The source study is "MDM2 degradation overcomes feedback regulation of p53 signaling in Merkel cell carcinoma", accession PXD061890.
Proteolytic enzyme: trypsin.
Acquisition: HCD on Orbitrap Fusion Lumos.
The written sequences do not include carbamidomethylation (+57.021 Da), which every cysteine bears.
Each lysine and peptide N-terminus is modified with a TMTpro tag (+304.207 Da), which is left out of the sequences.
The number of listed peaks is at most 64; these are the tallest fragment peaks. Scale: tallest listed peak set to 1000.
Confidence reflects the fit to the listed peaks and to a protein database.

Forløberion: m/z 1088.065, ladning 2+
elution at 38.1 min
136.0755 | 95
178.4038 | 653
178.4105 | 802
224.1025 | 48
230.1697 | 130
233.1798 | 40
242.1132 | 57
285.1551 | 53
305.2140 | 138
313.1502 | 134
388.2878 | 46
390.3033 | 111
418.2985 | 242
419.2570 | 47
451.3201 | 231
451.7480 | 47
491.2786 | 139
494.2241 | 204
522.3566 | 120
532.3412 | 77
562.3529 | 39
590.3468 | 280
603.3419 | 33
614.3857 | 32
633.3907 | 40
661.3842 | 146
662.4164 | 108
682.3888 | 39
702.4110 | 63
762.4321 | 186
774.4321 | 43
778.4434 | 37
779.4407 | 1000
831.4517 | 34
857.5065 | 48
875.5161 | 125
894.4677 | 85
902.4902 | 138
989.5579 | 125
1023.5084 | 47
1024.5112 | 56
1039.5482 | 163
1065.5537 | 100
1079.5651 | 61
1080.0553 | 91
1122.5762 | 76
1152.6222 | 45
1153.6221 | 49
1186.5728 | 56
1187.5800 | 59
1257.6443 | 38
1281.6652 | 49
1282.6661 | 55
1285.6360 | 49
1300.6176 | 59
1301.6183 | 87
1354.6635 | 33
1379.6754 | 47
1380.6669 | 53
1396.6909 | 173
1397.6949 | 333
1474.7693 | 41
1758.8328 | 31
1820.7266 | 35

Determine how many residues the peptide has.
It contains 13 residues.

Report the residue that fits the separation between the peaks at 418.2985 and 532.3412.
Observed difference: 114.0427. Matching residue: asparagine (N). Residue mass: 114.0429.

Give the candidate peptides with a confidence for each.
INETINYEDPCAK
How sure: very high

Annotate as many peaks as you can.
ion	m/z
y4	779.4407
b1	418.2985
y1	451.3201
b4	762.4321
b9	1396.6909
b3	661.3842
whole tag	305.2140
b5	875.5161
b6	989.5579
y2	522.3566
a1	390.3033
immonium Y	136.0755
y8 M+1	1301.6183
y5	894.4677
b2	532.3412
y7 M+1	1187.5800
y8	1300.6176
y6 M+1	1024.5112
y7	1186.5728
b8 M+1	1282.6661
b9-NH3 M+1	1380.6669
b7 M+1	1153.6221
b8	1281.6652
b5-H2O	857.5065
y6	1023.5084
b9-NH3	1379.6754
b7	1152.6222
a3	633.3907
y3	682.3888

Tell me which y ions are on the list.
y1, y2, y3, y4, y5, y6, y7 and y8.